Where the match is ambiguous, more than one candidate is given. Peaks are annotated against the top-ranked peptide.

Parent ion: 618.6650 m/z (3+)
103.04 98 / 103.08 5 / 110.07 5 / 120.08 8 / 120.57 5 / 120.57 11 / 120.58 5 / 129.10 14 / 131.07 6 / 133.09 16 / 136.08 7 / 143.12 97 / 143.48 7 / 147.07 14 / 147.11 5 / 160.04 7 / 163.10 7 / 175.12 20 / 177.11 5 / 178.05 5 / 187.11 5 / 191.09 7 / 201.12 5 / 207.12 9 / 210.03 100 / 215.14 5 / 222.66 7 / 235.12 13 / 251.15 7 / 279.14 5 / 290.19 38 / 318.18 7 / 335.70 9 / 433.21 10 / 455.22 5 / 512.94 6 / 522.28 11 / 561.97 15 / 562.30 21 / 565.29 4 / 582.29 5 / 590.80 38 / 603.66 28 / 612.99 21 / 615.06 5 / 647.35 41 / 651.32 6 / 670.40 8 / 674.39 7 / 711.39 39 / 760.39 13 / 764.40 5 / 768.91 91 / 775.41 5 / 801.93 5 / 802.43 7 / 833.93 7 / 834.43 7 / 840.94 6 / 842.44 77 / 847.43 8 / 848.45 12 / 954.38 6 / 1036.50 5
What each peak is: imm. H = 110.07, imm. F = 120.08, a1 = 143.12, y1 = 175.12, y3^2 = 222.66, int IH = 251.15, a2 = 290.19, b2 = 318.18, y5^2 = 335.70, b3 = 433.21, y12^3 = 512.94, y8^2 = 522.28, y13^3 = 561.97, y13^3 isotope = 562.30, y9-NH3^2 = 582.29, y9^2 = 590.80, precursor-NH3^3 = 612.99, y10^2 = 647.35, y5 = 670.40, b5 = 674.39, y11^2 = 711.39, y12-NH3^2 = 760.39, y12^2 = 768.91, y13-NH3^2 = 833.93, y13-NH3^2 isotope = 834.43, y13^2 = 842.44
Peptide: (cam)-LFDKIHC(cam)VNPEIRR (confidence 75%); none of these (confidence 25%)
Measured neutral mass: 1852.973 Da

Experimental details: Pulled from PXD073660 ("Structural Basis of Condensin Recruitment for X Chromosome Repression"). Organism: Caenorhabditis elegans. Digestion of the proteins employed trypsin. Spectra were acquired on Orbitrap Ascend.